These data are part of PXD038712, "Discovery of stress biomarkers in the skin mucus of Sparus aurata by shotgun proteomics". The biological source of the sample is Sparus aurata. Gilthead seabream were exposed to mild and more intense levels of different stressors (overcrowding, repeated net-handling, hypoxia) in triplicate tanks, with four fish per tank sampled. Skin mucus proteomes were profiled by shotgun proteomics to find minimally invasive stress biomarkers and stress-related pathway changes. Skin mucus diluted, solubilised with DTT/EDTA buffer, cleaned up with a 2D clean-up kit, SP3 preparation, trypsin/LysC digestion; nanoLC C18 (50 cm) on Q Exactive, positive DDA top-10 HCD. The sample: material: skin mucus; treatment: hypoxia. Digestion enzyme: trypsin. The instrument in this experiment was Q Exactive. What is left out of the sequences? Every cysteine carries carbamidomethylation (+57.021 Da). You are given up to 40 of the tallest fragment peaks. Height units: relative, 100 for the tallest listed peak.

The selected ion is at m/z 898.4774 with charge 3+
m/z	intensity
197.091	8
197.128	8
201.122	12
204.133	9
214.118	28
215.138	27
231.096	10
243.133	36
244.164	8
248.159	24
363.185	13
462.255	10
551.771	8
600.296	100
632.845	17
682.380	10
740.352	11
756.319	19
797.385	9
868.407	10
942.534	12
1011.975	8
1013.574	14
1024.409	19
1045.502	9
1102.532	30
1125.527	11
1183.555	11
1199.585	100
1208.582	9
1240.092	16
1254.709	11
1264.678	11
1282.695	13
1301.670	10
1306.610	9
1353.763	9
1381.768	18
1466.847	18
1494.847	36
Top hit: LELGSDVRPTLTVLPPSSEELQQGK (fairly confident, 90%)
Formula: C117H197N31O41
Calculated mass: 2692.4283 Da
Precursor mass error: -6.7 ppm
Matched intensity: 61%
Backbone bonds with an ion: 6 of 24
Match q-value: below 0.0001
Observed mass: 2692.410 Da
Order taken from the database: L1-E2, L3-T12, P16-Q23, G24-K25
Annotation: y2 204.133, y10 1102.532, y10++ 551.771, y11 1199.585, y11++ 600.296, b2 243.133, b12 1282.695, b13 1381.768, b14 1494.847, b12-H2O 1264.678, b12-H2O++ 632.845, b13-H2O++ 682.380, a2 215.138, a13 1353.763, a14 1466.847, int. TV 201.122